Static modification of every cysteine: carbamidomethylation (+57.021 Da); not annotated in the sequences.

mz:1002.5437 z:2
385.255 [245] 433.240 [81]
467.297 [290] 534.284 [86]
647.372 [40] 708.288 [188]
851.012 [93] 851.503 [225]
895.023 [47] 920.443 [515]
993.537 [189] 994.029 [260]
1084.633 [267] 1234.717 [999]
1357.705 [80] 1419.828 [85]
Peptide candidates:
1. RSGYEDLVPAGIVLTGGTAK [fairly high]
Intensity explained: 46%
Species: Pseudomonas putida
Stretches of unproven order: R1-D6, L7-V8, P9-V13, G16-K20
Peaks accounted for:
* 433.24 = y5
* 534.28 = y6
* 647.37 = y7
* 708.29 = b6
* 920.44 = b8
* 993.54 = p-H2O++
* 994.03 = p-NH3++
* 1084.63 = y12
* 1357.71 = b13

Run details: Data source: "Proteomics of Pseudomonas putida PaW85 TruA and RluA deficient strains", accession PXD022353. The biological material was derived from Pseudomonas putida KT2440. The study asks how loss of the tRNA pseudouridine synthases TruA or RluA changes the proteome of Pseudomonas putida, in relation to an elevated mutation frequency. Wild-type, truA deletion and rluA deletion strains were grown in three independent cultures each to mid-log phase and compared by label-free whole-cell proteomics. The protease used was trypsin. Run on LTQ Orbitrap XL.